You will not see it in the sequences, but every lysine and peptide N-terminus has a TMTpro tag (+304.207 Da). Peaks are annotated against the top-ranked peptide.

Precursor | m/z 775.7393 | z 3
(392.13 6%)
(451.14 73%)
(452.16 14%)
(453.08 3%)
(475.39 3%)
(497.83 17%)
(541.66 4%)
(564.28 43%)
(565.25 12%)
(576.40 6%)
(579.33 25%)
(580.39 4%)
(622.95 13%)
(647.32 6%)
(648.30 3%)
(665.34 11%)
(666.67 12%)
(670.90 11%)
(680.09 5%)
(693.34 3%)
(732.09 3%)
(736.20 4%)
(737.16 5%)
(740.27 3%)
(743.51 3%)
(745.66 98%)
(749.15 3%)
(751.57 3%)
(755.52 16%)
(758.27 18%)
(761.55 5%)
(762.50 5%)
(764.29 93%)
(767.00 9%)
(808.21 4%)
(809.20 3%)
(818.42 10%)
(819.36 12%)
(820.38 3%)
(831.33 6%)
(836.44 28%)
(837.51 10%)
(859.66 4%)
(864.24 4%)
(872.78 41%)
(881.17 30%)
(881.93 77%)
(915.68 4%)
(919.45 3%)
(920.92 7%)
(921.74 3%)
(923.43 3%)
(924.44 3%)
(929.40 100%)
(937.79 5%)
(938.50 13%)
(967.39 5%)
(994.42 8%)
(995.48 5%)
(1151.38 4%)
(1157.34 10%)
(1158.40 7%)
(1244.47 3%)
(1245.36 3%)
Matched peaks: 451.14 -> y1 +K, 564.28 -> y2 +L, 665.34 -> y3 +T, 836.44 -> y5 +GN, 666.67 -> y9(2+), 392.13 -> b1 +S, 923.43 -> b6, 994.42 -> b7 +A, 497.83 -> b7(2+), 1157.34 -> b8 +Y, 579.33 -> b8(2+), 1244.47 -> b9 +S, 622.95 -> b9(2+), 745.66 -> b11(2+) +NM, 881.17 -> b14(2+) +GNT, 647.32 -> y3-H2O, 818.42 -> y5-H2O, 819.36 -> y5-NH3, 670.90 -> b10-H2O(2+), 452.16 -> y1 isotope, 565.25 -> y2 isotope, 820.38 -> y5-NH3 isotope, 837.51 -> y5 isotope, 995.48 -> b7 isotope, 1158.40 -> b8 isotope, 1245.36 -> b9 isotope
Assignment: SPTFADAYSNMGNTLK
Confidence: confident
Not ruled out: nothing close
Error: -0.3 ppm
Share of listed intensity explained: 50%
Protein match: UDP-N-acetylglucosamine--peptide N-acetylglucosaminyltransferase 110 kDa subunit (OGT, O15294)
Protein positions: 391-406
Taxon: Homo sapiens
Neutral mass: 2324.196 Da
Peptide ends: one end was not made by the enzyme
Residues whose order the peaks leave open: P2-D6, N10-M11, G12-N13

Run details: The sample derives from Homo sapiens. Recorded for this sample: strain: THP-1; material: cells, anti-FLAG immunoprecipitate; treatment: anti-FLAG pull-down; mixed bait: parental, FLAG-KANSL2, FLAG-KANSL3, FLAG-KAT8. Digestion was done with trypsin. Mass spectrometer Orbitrap Fusion Lumos, fragmentation CID. Fragment tolerance: 0.5 m/z.